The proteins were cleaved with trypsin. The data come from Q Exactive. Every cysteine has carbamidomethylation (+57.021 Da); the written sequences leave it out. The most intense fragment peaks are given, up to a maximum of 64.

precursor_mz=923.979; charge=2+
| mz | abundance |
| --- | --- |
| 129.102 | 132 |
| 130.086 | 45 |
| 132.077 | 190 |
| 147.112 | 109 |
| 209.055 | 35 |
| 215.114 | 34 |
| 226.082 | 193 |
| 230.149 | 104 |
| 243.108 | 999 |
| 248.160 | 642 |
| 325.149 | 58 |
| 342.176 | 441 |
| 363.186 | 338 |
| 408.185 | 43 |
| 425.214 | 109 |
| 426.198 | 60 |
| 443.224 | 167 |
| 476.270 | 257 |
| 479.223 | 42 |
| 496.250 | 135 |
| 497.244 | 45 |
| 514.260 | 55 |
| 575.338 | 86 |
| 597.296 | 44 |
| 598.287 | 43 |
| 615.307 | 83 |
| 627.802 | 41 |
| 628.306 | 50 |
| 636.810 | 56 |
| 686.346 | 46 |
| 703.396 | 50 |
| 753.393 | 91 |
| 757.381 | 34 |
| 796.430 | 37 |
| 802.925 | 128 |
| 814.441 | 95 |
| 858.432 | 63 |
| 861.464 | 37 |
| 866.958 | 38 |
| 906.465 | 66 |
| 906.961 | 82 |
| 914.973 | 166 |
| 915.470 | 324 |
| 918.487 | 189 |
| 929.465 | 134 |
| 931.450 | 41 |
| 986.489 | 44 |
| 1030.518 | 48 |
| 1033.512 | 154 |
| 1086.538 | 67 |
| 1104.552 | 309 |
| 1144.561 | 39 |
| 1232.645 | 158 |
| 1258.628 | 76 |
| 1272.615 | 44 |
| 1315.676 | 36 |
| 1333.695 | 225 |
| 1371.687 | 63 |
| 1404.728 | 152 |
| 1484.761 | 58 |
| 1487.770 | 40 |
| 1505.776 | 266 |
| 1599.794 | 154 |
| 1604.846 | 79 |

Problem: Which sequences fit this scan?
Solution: NQVTATKADGGTQVIDTK
Est. probability: 99%
Close rivals: -

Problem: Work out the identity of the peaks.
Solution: y1-H2O at 129.102, y1-NH3 at 130.086, y1 at 147.112, a2 at 215.114, b2-NH3 at 226.082, y2-H2O at 230.149, b2 at 243.108, y2 at 248.160, b3-NH3 at 325.149, b3 at 342.176, y3 at 363.186, b4-H2O at 425.214, b4-NH3 at 426.198, b4 at 443.224, y4 at 476.270, b5-H2O at 496.250, b5 at 514.260, y5 at 575.338, b6-H2O at 597.296, b6-NH3 at 598.287, b6 at 615.307, b13-H2O++ at 627.802, b13-H2O++ isotope at 628.306, b13++ at 636.810, b14++ at 686.346, y6 at 703.396, y15++ at 753.393, b8-H2O at 796.430, y16++ at 802.925, b8 at 814.441, y8 at 861.464, y17++ at 866.958, parent-H2O++ at 914.973, parent-NH3++ at 915.470, y9 at 918.487, b9 at 929.465, b10 at 986.489, y10 at 1033.512, y11-H2O at 1086.538, y11 at 1104.552, b12 at 1144.561, y12 at 1232.645, b13 at 1272.615, y13-H2O at 1315.676, y13 at 1333.695, b14 at 1371.687, y14 at 1404.728, b15 at 1484.761, y15-H2O at 1487.770, y15 at 1505.776, b16 at 1599.794, y16 at 1604.846